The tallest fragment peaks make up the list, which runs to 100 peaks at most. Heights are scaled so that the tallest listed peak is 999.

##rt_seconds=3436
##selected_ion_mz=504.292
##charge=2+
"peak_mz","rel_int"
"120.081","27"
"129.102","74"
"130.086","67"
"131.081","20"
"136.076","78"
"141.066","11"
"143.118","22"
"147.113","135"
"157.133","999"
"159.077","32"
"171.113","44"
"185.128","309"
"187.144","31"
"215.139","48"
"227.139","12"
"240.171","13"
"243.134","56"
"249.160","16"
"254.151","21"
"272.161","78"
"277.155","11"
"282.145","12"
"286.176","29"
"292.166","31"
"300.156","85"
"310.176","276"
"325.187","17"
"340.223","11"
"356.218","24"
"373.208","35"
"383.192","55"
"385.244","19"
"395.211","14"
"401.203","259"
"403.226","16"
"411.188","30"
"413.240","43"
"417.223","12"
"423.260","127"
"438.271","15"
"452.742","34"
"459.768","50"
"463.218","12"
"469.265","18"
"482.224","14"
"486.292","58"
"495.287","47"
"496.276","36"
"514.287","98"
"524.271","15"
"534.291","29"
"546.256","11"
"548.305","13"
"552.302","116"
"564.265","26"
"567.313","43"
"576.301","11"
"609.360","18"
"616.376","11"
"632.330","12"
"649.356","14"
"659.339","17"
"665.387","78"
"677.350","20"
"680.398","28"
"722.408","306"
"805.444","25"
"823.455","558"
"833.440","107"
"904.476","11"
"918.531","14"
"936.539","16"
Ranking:
  ALTGLEIYK	firm
Formula: C47H78N10O14 | Calculated monoisotopic mass: 1006.5699 Da | Explained intensity: 85% | Bond coverage: 8 of 8 | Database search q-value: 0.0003 | Precursor neutral mass: 1006.569 Da
Annotation:
147.11 → y1
310.18 → y2
423.26 → y3
552.30 → y4
665.39 → y5
722.41 → y6
823.46 → y7
936.54 → y8
185.13 → b2
286.18 → b3
129.10 → y1-H2O
130.09 → y1-NH3
292.17 → y2-H2O
534.29 → y4-H2O
805.44 → y7-H2O
403.23 → y7-H2O^2
918.53 → y8-H2O
459.77 → y8-H2O^2
325.19 → b4-H2O
438.27 → b5-H2O
567.31 → b6-H2O
680.40 → b7-H2O
157.13 → a2
495.29 → prec-H2O^2
131.08 → int(TG-CO)
141.07 → int(TG-H2O)
143.12 → int(GL-CO)
159.08 → int(TG)
171.11 → int(GL)
187.14 → int(LT-CO)
215.14 → int(LT)
243.13 → int(LE)
249.16 → int(IY-CO)
254.15 → int(LTG-H2O)
272.16 → int(LTG)
277.16 → int(IY)
282.15 → int(GLE-H2O)
300.16 → int(GLE)
356.22 → int(LEI)
385.24 → int(LTGL)
401.20 → int(TGLE)
413.24 → int(GLEI)
136.08 → immonium Y

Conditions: enzyme=trypsin. The instrument was Orbitrap Exploris 480, and the fragmentation method was HCD.